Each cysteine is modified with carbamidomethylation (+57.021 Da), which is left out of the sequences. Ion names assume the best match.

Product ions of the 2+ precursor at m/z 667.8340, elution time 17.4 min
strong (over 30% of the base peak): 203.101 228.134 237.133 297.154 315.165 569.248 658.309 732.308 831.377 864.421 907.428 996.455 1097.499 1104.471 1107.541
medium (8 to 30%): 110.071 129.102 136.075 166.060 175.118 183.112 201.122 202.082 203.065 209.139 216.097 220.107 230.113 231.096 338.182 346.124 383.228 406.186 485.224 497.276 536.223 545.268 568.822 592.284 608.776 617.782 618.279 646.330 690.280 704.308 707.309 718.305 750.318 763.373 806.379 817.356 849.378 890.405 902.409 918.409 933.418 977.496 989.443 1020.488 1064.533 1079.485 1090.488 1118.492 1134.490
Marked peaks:
y(7) 907.428
b(3)-H2O 297.154
b(3) 315.165
b(2) 228.134
y(9) 1107.541
y(5) 707.309
y(7)-NH3 890.405
y(6) 806.379
y(1)-H2O 129.102
y(4) 592.284
y(5)-NH3 690.280
y(9)-H2O 2+ 545.268
Proposed peptides:
1. INSITVDNCK[+43.0058]K [strong]
PTMs: carbamylation on K10
Elemental formula: C54H95N17O20S
Monoisotopic mass: 1333.6660 Da
Precursor mass error: -9.4 ppm
Bond coverage: 6 of 10
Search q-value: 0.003
From protein: Adenylyl cyclase-associated protein 1 (CAP1, Q01518)
Residues: 367-377
Order not fixed by the main ion series: I1-N2, N8-K11

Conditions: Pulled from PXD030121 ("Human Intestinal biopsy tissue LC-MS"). Taxon: Homo sapiens. Conditions of this sample: material: colon biopsy tissue; clinical group: severe ulcerative colitis; treatment: none (no infliximab history). Cleaved with trypsin. Instrument: Orbitrap Exploris 480; fragmentation: HCD.